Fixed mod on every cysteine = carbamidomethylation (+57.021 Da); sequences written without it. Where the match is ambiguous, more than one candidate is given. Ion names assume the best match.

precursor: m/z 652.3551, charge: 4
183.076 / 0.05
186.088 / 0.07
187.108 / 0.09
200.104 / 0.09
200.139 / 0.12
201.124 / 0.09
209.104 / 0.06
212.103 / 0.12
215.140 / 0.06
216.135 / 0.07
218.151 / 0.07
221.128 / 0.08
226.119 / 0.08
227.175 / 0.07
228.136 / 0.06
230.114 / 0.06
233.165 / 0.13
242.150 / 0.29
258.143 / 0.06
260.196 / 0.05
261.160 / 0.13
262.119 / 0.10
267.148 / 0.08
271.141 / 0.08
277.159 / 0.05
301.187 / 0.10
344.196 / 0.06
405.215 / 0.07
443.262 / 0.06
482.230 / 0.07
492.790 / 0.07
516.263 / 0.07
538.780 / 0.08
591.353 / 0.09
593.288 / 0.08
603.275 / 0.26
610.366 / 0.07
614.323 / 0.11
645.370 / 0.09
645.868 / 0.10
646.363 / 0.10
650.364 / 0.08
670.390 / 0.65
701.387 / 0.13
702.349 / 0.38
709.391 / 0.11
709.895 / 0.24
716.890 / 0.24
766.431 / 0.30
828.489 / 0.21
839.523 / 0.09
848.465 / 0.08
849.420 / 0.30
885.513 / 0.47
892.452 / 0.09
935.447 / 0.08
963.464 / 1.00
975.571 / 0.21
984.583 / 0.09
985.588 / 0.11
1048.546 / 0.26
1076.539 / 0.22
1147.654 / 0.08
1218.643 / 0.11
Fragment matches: y2 +AK at 218.151, y7 at 670.390, y9 +SK at 885.513, y9++ at 443.262, y10 +V at 984.583, y10++ at 492.790, y11 +Y at 1147.654, y13++ +AA at 645.370, y14++ +Q at 709.391, b5 at 603.275, b6 +V at 702.349, b7 +F at 849.420, b8 +N at 963.464, b8++ at 482.230, b9 +I at 1076.539, b9++ at 538.780, y2-H2O at 200.139, y2-NH3 at 201.124, a9 at 1048.546, int AN at 186.088, int VS at 187.108, int QA at 200.104, int SK at 216.135, int PGA at 226.119, int IL at 227.175, int NI at 228.136, int LQ at 242.150, int FN at 262.119, int QAA at 271.141, int AAYV at 405.215, y13++ 13C at 645.868, y10 13C at 985.588
Peptide call: STREEVFNILQAAYVSKPGANLAK
Confidence in the match: very strong
PTMs: none | Theoretical neutral mass: 2605.3864 Da | Precursor mass error: +1.9 ppm | Intensity explained: 62% | Bond coverage: 12 of 23 | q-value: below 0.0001 | Protein: Hepatocyte growth factor receptor (Met, P16056) | Location: 307-330 | Observed mass: 2605.391 Da | Residues the ladder does not order: S1-E5, S16-K17, P18-L22, A23-K24

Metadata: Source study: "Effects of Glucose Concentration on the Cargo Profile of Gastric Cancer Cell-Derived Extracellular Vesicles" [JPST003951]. The sample under study is from Mus musculus. The sample: strain: GAN-KP gastric cancer cells; material: extracellular vesicles from conditioned medium. Enzyme used for proteolysis: trypsin. Note that the instrument was Q Exactive.